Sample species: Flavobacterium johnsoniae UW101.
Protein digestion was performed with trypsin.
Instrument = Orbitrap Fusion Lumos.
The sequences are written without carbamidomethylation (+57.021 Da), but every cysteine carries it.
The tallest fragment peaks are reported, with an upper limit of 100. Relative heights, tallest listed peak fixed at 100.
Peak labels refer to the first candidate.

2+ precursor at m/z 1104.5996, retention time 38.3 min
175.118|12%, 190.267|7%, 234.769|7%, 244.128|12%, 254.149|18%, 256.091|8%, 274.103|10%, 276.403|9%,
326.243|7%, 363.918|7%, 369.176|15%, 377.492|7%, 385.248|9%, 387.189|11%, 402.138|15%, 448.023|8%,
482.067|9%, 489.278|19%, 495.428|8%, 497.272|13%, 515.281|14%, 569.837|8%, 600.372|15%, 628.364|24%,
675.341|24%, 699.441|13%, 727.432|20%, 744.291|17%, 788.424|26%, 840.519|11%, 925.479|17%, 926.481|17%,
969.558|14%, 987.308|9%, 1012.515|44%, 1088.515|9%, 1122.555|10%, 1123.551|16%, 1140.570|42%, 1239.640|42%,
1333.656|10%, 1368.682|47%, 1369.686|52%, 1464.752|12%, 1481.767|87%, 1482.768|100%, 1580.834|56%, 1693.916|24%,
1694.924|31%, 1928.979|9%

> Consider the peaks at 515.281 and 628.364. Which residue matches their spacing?
The distance between the peaks is 113.083, which fits the residue mass of leucine or isoleucine (L/I), 113.084.

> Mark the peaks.
1482.768 = y13 iso1 | 1481.767 = y13 | 1580.834 = y14 | 1369.686 = y12 iso1 | 1368.682 = y12 | 1012.515 = y9 | 1239.640 = y11 | 1140.570 = y10 | 1694.924 = y15 iso1 | 788.424 = y7 | 675.341 = y6 | 1693.916 = y15 | 628.364 = b6 | 727.432 = b7 | 489.278 = y4 | 926.481 = y8 iso1 | 925.479 = y8 | 1123.551 = y10-NH3 | 600.372 = a6 | 969.558 = b9 | 515.281 = b5 | 699.441 = a7 | 497.272 = b5-H2O | 1464.752 = y13-NH3 | 175.118 = y1 | 244.128 = b2 | 840.519 = b8 | 387.189 = int(DGTL) | 1122.555 = y10-H2O | 274.103 = int(DGT) | 256.091 = int(DGT-H2O) | 326.243 = int(LLV)

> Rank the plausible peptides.
KDGTLLVLEVQSHIGENTVR (99%)

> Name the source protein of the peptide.
ATP synthase subunit beta (atpD, A5FLS1), residues 39 to 58.

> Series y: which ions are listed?
y1, y4, y6, y7, y8, y9, y10, y11, y12, y13, y14 and y15.

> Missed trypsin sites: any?
1 missed, following K1.

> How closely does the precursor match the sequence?
Theoretical m/z 1104.6028; mass error -2.9 ppm.